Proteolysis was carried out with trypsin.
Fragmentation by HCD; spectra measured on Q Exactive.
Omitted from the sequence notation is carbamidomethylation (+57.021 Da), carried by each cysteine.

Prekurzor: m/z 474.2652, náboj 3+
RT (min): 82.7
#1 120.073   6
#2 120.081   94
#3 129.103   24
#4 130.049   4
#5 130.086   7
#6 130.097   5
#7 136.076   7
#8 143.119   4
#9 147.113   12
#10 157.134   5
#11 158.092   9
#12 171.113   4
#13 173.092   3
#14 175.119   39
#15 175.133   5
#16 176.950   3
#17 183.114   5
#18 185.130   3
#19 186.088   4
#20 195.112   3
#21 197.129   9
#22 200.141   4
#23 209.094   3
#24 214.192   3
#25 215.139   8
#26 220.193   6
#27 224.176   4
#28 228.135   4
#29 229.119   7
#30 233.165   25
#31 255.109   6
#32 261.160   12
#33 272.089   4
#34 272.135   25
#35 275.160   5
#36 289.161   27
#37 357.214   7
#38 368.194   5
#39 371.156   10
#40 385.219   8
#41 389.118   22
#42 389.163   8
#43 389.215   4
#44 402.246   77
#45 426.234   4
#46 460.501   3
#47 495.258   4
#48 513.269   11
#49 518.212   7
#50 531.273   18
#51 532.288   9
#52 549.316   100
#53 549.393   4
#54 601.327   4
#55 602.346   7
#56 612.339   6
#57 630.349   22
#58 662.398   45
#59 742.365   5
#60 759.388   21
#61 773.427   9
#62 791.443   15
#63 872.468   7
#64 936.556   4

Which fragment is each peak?
mz,ion
549.316,y(4)
120.081,imm(F)
402.246,y(3)
662.398,y(5)
175.119,y(1)
289.161,y(2)
233.165,internal-LF-28
272.135,y(2)-17
630.349,b(6)
759.388,b(7)
531.273,b(5)
791.443,y(6)
261.160,internal-LF
513.269,b(5)-18
158.092,y(1)-17
773.427,y(6)-18
532.288,y(4)-17
385.219,y(3)-17
229.119,internal-LN(deam)
872.468,b(8)
357.214,b(3)
612.339,b(6)-18
275.160,y(4)^2
742.365,b(7)-17
228.135,internal-LN
224.176,b(2)-18
426.234,b(4)-18
200.141,internal-LN-28
214.192,a(2)

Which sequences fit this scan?
KLN(deam)SSVELFLNR (confidence 98%)

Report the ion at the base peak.
The m/z 549.316 peak is y(4), meaning the last 4 residues (FLNR), charge 1+.

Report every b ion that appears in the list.
b3, b5, b6, b7 and b8.

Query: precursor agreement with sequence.
The calculated m/z is 474.2647, so the error is +1.1 ppm.